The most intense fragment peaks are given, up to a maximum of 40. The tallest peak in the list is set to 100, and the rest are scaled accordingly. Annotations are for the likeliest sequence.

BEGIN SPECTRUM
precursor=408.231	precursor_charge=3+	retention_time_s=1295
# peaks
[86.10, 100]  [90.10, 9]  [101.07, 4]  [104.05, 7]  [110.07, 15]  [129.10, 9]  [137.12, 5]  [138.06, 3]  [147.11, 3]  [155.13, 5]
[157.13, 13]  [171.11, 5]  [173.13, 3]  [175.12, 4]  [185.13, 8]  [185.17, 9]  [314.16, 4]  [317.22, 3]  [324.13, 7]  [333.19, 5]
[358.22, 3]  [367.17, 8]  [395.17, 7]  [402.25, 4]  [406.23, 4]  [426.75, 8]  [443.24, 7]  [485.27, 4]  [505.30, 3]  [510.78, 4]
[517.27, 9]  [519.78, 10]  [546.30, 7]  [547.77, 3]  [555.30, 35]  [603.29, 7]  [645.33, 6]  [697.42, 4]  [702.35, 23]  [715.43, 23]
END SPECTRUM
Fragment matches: 155.13 is y1 +K(+8), 406.23 is y4 +GGH, 505.30 is y5 +V, 715.43 is y7 +PL, 358.22 is y7 2+, 426.75 is y8 2+ +H, 519.78 is y10 2+ +AD, 555.30 is y11 2+ +A, 185.13 is b2 +IA, 137.12 is y1-H2O, 510.78 is y10-H2O 2+, 546.30 is y11-H2O 2+, 157.13 is a2, 324.13 is internal ADH, 395.17 is internal AADH, 86.10 is immonium L/I, 110.07 is immonium H
Likeliest peptide: IAADHPLVGGHK(+8)
Certainty: 99%
Molecular formula: C48[13C]6H87N15[15N]2O15; Cleavages seen: 7 of 11; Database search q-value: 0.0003; Protein: Coronin (coro, A0A0B4KEJ7); Position in protein: 70-81; Neutral mass: 1221.671 Da; Residues the ladder does not order: A3-D4, P6-L7, G9-H11

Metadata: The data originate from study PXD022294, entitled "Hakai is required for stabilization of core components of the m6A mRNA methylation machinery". The origin of the sample is Drosophila melanogaster. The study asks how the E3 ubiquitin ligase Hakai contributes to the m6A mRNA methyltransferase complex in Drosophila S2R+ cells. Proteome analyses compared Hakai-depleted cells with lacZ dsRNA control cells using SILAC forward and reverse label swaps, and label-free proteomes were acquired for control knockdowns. Recorded for this sample: strain: S2R+; material: cells; silac mix: Hakai knockdown (heavy) vs lacZ control knockdown (light), forward. The protein sample was treated with trypsin for digestion. Fragmentation by HCD; spectra measured on Q Exactive Plus.